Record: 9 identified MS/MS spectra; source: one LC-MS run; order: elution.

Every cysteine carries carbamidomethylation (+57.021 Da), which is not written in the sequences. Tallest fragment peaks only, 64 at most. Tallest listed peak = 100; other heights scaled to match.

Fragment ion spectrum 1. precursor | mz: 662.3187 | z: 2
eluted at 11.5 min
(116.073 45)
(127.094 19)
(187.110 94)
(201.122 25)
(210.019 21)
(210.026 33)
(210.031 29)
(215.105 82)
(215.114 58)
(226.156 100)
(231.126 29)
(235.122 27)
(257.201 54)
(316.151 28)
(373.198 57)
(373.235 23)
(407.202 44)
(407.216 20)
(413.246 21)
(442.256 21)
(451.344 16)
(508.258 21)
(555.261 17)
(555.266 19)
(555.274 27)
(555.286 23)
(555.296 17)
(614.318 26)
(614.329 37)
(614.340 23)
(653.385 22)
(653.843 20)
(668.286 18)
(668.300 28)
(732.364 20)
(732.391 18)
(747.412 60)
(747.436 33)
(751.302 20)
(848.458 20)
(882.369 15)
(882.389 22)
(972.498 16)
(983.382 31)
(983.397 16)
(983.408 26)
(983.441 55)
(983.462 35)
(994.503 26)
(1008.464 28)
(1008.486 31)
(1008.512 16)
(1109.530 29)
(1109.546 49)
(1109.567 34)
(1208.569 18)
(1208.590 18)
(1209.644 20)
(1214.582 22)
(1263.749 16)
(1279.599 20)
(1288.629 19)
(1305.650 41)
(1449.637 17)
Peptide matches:
- DVTCTPHATPKP | 0.99
Mass error: -4.6 ppm
Intensity explained: 33%
Bonds covered: 8 of 11
Residues the ladder does not order: P6-A8, P10-K11
Ion assignments: a2 = 187.110 | b2 = 215.105 | y2-H2O = 226.156 | b3 = 316.151 | int(TPHA) = 407.202 | y10 2+ = 555.274 | y7 = 747.412 | y8 = 848.458 | b8 = 882.369 | b9 = 983.441 | y9 = 1008.486 | y10 = 1109.546 | b11 = 1208.569 | y11 = 1208.590

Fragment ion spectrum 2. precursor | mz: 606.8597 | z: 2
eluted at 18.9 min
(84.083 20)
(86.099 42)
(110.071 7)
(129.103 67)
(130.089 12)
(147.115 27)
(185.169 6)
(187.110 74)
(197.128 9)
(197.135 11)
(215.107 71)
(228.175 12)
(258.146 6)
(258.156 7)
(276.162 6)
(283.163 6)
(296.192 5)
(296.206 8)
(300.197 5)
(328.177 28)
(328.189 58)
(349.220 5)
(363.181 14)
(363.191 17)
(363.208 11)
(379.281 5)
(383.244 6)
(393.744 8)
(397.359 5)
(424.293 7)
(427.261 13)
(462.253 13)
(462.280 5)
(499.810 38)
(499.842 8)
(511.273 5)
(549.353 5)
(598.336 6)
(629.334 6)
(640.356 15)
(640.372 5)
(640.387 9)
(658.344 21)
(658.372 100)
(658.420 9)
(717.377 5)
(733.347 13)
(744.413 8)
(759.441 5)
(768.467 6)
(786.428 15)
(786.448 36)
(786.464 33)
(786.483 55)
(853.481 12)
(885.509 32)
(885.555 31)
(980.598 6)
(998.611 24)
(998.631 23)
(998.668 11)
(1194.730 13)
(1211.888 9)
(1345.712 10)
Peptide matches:
- DVLVKPVVSEK | 0.99
Mass error: -6.3 ppm
Intensity explained: 58%
Bonds covered: 9 of 10
From protein: Large ribosomal subunit protein uL23 (rplW, A0A2U8NMS3)
Protein positions: 16-26
Residues the ladder does not order: P6-V7
Ion assignments: immonium L/I = 86.099 | y1-H2O = 129.103 | y1-NH3 = 130.089 | y1 = 147.115 | a2 = 187.110 | int(PV) = 197.128 | b2 = 215.107 | y2-H2O = 258.146 | y2 = 276.162 | a3 = 300.197 | b3 = 328.189 | y3 = 363.191 | y7 2+ = 393.744 | int(VKPV) = 424.293 | b4 = 427.261 | y4 = 462.253 | y9 2+ = 499.810 | y10 2+ = 549.353 | y6-H2O = 640.372 | y6 = 658.372 | y7-H2O = 768.467 | y7 = 786.464 | y8 = 885.555 | y9-H2O = 980.598 | y9 = 998.631

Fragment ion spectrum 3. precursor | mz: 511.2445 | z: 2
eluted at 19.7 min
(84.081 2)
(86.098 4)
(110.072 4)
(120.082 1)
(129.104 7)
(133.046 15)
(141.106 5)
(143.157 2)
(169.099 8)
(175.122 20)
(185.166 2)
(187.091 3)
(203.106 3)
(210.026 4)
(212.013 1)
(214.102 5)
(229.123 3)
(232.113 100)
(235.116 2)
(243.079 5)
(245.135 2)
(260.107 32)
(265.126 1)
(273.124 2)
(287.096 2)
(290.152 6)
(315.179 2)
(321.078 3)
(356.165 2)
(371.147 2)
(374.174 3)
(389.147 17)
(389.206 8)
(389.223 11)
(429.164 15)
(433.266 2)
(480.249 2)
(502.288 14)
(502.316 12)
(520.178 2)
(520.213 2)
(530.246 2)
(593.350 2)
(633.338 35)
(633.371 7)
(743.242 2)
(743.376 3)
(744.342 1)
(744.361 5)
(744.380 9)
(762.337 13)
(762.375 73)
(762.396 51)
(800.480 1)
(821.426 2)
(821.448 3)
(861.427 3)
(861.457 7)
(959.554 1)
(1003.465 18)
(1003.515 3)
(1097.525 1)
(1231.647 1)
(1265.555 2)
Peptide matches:
- CVEMIVDR | 0.98
Mass error: +1.2 ppm
Intensity explained: 52%
Bonds covered: 4 of 7
From protein: Elongation factor G (fusA, A0ABM9GR46)
Protein positions: 152-159
Residues the ladder does not order: M4-D7
Ion assignments: immonium L/I = 86.098 | y1 = 175.122 | a2 = 232.113 | b2 = 260.107 | y2-NH3 = 273.124 | int(EMI-H2O) = 356.165 | int(EMI) = 374.174 | b3 = 389.147 | y5 = 633.338 | y6-H2O = 744.380 | y6 = 762.375 | y7 = 861.457

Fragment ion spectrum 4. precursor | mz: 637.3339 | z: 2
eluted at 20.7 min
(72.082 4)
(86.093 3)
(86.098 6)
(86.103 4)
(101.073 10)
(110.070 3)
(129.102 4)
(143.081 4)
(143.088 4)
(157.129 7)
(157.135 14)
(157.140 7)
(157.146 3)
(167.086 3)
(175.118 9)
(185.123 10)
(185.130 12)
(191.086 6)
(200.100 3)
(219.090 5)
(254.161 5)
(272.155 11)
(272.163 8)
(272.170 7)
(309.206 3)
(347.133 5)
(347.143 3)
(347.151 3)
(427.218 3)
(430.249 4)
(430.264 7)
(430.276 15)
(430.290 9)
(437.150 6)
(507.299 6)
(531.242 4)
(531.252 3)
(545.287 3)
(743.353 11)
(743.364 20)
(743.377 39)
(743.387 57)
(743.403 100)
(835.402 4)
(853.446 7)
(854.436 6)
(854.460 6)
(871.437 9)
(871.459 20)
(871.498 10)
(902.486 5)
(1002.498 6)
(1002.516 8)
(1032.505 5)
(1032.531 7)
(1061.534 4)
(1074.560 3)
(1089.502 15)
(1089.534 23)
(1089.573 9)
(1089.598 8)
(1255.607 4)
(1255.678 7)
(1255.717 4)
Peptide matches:
- AISMQPTDGVVR | 0.99
Mass error: +2.8 ppm
Intensity explained: 38%
Bonds covered: 6 of 11
From protein: ATP synthase subunit beta (atpD, A0ABM9GRH9)
Protein positions: 69-80
Residues the ladder does not order: A1-I2, P6-D8, G9-V11
Ion assignments: immonium V = 72.082 | immonium L/I = 86.098 | a2 = 157.135 | y1 = 175.118 | b2 = 185.130 | b3 = 272.163 | y4 = 430.276 | b5 = 531.252 | y7 = 743.403 | y8-H2O = 853.446 | y8-NH3 = 854.436 | y8 = 871.459 | y9 = 1002.498 | y10 = 1089.534

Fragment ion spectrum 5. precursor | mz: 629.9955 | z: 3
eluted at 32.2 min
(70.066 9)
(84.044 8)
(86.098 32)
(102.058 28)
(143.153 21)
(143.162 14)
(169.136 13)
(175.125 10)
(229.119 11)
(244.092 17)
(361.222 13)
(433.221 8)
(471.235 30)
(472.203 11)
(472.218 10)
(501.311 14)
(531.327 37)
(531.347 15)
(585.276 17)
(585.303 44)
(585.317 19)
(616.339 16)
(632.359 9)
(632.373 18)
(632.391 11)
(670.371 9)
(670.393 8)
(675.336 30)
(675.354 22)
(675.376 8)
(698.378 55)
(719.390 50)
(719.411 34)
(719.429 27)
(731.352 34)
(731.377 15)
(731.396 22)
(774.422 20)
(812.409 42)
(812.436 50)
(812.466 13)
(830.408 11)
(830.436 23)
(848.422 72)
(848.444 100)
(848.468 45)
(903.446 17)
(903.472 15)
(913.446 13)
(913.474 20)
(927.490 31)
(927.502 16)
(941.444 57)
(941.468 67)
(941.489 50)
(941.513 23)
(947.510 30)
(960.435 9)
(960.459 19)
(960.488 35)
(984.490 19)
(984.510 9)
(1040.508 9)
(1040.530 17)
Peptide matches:
- RGEELLNEVESTGLSVR | 0.99
Mass error: -2.7 ppm
Intensity explained: 43%
Bonds covered: 10 of 16
From protein: C-domain type II peptide synthetase (Q8GMG2)
Protein positions: 113-129
Residues the ladder does not order: R1-E4, G13-L14, S15-R17
Ion assignments: immonium E-H2O = 84.044 | immonium L/I = 86.098 | y3 = 361.222 | b8 2+ = 471.235 | int(NEVE) = 472.203 | b4 = 472.218 | y5 = 531.327 | b5 = 585.303 | y6 = 632.373 | a6 = 670.393 | b6 = 698.378 | y7 = 719.411 | b7 = 812.436 | y8-H2O = 830.436 | b16-H2O 2+ = 848.422 | y8 = 848.444 | a8 = 913.474 | b8 = 941.468 | y9 = 947.510 | b9 = 1040.530

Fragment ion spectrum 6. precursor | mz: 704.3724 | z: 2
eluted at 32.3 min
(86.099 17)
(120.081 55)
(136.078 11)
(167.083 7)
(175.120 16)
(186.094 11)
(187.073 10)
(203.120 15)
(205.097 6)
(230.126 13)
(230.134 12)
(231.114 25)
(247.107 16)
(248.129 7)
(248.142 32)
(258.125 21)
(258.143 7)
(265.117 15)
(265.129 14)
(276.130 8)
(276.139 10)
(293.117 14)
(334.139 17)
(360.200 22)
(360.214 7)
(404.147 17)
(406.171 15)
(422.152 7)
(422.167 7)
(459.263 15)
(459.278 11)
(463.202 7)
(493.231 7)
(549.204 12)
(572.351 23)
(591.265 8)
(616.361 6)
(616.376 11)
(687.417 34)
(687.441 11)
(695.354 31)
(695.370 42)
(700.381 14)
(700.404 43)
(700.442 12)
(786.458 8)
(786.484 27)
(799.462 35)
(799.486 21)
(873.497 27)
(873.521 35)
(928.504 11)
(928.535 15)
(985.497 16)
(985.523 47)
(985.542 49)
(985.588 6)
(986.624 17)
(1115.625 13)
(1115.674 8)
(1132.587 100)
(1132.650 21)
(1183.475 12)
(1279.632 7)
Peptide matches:
- QFFGEVQLVNAR | 0.99
Mass error: -0.3 ppm
Intensity explained: 36%
Bonds covered: 9 of 11
Residues the ladder does not order: Q1-F2, N10-A11
Ion assignments: immonium L/I = 86.099 | immonium F = 120.081 | y1 = 175.120 | a2 = 248.142 | b2-H2O = 258.125 | b2 = 276.130 | int(FGE) = 334.139 | y3 = 360.200 | b3-NH3 = 406.171 | y4 = 459.263 | b4-NH3 = 463.202 | y5 = 572.351 | b5-H2O = 591.265 | precursor-H2O 2+ = 695.370 | y6 = 700.404 | y7 = 799.486 | y8 = 928.535 | y9 = 985.542

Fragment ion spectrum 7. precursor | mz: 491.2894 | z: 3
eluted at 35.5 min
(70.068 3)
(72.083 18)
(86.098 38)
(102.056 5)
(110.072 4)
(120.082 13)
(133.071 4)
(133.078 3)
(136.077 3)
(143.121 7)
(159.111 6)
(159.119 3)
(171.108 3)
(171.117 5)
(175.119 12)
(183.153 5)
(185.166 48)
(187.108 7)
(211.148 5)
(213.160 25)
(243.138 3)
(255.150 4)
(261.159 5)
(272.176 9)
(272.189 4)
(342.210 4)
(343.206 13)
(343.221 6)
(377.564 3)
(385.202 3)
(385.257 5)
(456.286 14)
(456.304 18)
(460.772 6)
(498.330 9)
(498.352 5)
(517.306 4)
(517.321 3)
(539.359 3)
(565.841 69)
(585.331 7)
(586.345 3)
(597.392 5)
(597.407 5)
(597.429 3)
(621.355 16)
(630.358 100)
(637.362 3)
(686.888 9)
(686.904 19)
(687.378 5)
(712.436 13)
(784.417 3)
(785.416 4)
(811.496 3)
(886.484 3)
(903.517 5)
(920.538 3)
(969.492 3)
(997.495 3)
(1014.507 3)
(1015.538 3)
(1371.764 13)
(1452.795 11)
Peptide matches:
- VIEPLYAEILRR | 0.99
Mass error: -6.4 ppm
Intensity explained: 58%
Bonds covered: 6 of 11
Residues the ladder does not order: Y6-R11
Ion assignments: immonium P = 70.068 | immonium V = 72.083 | immonium L/I = 86.098 | immonium E = 102.056 | immonium Y = 136.077 | y1 = 175.119 | a2 = 185.166 | b2 = 213.160 | y9 3+ = 377.564 | y7 2+ = 460.772 | y8 2+ = 517.306 | y9 2+ = 565.841 | y10-H2O 2+ = 621.355 | y10 2+ = 630.358 | y11 2+ = 686.904 | int(PLYAEI) = 687.378 | y7-NH3 = 903.517 | y7 = 920.538

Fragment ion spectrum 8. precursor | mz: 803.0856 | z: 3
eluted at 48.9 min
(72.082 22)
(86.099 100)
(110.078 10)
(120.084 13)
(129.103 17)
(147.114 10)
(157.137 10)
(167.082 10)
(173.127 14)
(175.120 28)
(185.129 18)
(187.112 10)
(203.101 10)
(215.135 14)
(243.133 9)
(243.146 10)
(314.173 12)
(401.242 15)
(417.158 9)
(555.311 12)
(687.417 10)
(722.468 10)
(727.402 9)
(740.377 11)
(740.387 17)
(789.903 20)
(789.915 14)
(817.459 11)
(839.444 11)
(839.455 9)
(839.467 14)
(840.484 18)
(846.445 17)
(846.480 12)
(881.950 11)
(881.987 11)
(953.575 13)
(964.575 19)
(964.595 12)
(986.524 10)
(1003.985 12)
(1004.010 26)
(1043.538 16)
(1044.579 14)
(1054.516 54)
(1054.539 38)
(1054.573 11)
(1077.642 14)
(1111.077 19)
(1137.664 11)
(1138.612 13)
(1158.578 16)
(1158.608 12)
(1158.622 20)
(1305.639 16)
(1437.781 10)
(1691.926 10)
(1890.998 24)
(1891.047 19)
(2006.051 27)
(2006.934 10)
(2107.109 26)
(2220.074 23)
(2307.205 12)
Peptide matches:
- VSITDEALVQAATLADRYISDR | 0.90
Mass error: -1.7 ppm
Intensity explained: 30%
Bonds covered: 8 of 21
Residues the ladder does not order: V1-S2, D5-E6, Q10-D21
Ion assignments: immonium V = 72.082 | immonium L/I = 86.099 | y1 = 175.120 | int(EAL) = 314.173 | b4 = 401.242 | y13 2+ = 740.377 | y14 2+ = 789.915 | y15 2+ = 846.445 | y16 2+ = 881.987 | y18 2+ = 1004.010 | y19 2+ = 1054.539 | y20 2+ = 1111.077 | y15 = 1691.926

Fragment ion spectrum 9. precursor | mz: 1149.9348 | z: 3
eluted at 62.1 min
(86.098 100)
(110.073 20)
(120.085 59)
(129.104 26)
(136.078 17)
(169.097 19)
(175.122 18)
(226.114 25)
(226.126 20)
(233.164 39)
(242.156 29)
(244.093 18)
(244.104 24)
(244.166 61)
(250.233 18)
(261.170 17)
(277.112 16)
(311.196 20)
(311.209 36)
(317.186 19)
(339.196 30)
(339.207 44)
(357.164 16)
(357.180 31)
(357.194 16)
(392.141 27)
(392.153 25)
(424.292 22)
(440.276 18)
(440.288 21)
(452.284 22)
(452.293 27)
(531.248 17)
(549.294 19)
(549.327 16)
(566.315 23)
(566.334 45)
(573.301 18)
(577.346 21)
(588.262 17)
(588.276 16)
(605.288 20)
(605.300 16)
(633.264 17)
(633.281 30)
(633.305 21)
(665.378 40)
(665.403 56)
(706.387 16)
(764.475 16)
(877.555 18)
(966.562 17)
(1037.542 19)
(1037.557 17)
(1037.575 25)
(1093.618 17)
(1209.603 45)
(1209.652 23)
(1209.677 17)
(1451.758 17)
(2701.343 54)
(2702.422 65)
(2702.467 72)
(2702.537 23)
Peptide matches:
- IFEDAGLPAGLLNVVITDSAEIGDAFIEHPVPK | 0.90
Mass error: -4.3 ppm
Intensity explained: 30%
Bonds covered: 9 of 32
Residues the ladder does not order: I1-G6, P8-A20, E21-I22, G23-D24, A25-I27, P30-V31, P32-K33
Ion assignments: immonium L/I = 86.098 | immonium H = 110.073 | a2 = 233.164 | int(DAG) = 244.093 | y2 = 244.166 | y4 = 440.288 | int(PAGLL) = 452.284 | y5 = 577.346 | a6 = 605.288 | b6 = 633.281 | y6 = 706.387 | y9 = 1037.575 | y11 = 1209.603 | y13 = 1451.758 | y26 = 2702.422

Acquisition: Species: Streptomyces globisporus. Proteins were cut into peptides with trypsin. The instrument was TripleTOF 5600.